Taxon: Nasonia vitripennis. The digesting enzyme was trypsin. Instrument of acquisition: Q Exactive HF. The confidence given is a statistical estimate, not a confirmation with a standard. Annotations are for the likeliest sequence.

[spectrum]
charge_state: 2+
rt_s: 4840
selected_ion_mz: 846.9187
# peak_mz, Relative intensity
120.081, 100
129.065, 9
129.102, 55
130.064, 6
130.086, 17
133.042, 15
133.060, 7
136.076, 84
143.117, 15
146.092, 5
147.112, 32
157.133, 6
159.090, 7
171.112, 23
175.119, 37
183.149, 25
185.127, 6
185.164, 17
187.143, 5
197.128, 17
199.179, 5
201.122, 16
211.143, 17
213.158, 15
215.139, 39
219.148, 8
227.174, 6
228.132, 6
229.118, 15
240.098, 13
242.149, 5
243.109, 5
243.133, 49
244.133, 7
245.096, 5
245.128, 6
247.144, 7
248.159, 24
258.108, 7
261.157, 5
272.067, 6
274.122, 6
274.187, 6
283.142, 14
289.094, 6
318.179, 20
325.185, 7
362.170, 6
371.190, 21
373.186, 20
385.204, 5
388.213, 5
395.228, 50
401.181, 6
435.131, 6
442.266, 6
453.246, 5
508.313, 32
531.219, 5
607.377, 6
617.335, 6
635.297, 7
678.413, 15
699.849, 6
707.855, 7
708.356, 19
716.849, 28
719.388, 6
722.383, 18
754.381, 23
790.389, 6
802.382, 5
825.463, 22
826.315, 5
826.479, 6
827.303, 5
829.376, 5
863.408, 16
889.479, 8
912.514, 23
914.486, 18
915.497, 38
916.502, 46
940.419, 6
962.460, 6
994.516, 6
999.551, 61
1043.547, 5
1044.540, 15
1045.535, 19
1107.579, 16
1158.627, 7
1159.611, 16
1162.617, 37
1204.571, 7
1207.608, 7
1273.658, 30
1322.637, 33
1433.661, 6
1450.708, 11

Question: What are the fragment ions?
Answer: imm(F) = 120.081 | y1-H2O = 129.102 | y1-NH3 = 130.086 | imm(C(cam)) = 133.042 | imm(Y) = 136.076 | AV-CO internal = 143.117 | y1 = 147.112 | AV internal = 171.112 | VI-CO internal = 185.164 | VI internal = 213.158 | a2 = 215.139 | EQ-H2O internal = 240.098 | b2 = 243.133 | y2 = 248.159 | EQ internal = 258.108 | IF internal = 261.157 | QC[Carbamidomethyl] internal = 289.094 | FAV internal = 318.179 | b3 = 371.190 | y3 = 395.228 | y4 = 508.313 | b4 = 531.219 | y5 = 607.377 | y6 = 678.413 | y12-H2O++ = 716.849 | y13++ = 790.389 | y8 = 912.514 | y9 = 999.551 | y10 = 1162.617 | y11 = 1322.637 | y12-NH3 = 1433.661 | y12 = 1450.708

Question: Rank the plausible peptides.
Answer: IEQC[Carbamidomethyl]YSSFAVIFTK
Confidence: almost certain

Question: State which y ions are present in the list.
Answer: y1, y2, y3, y4, y5, y6, y8, y9, y10, y11, y12 and y13.

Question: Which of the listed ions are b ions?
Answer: b2, b3 and b4.

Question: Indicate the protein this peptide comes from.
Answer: G domain-containing protein (100119416, A0A7M7G4G5), residues 182 to 195.